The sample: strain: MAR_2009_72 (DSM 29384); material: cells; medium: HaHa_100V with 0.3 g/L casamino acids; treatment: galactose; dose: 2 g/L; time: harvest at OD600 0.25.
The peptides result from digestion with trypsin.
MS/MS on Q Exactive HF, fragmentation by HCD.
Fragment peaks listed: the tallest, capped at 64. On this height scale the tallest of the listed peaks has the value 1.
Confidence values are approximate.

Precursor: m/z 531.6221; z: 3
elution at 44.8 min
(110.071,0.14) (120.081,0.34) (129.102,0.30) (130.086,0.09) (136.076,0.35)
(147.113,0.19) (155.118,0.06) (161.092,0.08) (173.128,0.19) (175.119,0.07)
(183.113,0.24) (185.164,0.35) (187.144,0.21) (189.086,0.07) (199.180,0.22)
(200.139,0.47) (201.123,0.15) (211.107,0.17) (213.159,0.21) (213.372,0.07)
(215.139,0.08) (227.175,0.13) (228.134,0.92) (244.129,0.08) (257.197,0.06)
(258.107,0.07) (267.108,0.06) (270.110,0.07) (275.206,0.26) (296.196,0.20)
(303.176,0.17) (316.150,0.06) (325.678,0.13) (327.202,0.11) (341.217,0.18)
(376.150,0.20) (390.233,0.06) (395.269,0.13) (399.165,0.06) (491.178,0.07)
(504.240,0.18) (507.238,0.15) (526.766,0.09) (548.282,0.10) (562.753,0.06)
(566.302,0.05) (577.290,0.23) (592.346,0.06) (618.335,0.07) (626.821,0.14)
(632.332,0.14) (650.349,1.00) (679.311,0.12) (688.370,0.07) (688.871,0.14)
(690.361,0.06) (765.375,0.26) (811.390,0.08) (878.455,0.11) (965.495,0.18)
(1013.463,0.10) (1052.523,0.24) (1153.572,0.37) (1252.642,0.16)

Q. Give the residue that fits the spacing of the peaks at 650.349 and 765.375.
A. Subtraction gives 115.026, which matches the residue mass of aspartate (D) (115.027).

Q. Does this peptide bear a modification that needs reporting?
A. No reportable modification.

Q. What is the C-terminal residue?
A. Lysine, symbol K.

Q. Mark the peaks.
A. 650.35 (y5); 228.13 (b2); 200.14 (a2); 1153.57 (y10); 136.08 (imm Y); 185.16 (int(IV-CO)); 129.10 (y1-H2O); 765.38 (y6); 275.21 (y2); 1052.52 (y9); 183.11 (int(VT-H2O)); 577.29 (y10++); 213.16 (int(IV)); 376.15 (int(DPY)); 173.13 (int(VT-CO)); 147.11 (y1); 965.50 (y8); 504.24 (int(PYDK)); 341.22 (b3); 211.11 (b2-NH3); 1252.64 (y11); 201.12 (int(VT)); 626.82 (y11++); 325.68 (y5++); 878.46 (y7); 327.20 (int(NIV)); 130.09 (y1-NH3); 526.77 (y9++); 161.09 (int(TS-CO)); 244.13 (int(DK)); 491.18 (int(DPYD)); 189.09 (int(TS)); 257.20 (y2-H2O); 390.23 (y3); 316.15 (int(SID))

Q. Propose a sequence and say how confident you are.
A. INIVTSSIDPYDKK
Confidence in the match: 99%

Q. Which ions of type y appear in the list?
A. y1, y2, y3, y5, y6, y7, y8, y9, y10 and y11.

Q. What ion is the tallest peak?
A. That's y5 at m/z 650.349, in other words the last 5 residues (PYDKK), charge 1+.

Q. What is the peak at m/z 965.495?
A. The peak at m/z 965.495 is the ion y8, which here means the last 8 residues (SIDPYDKK), charge 1+.

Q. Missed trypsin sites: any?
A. The number of missed sites is 1: after K13.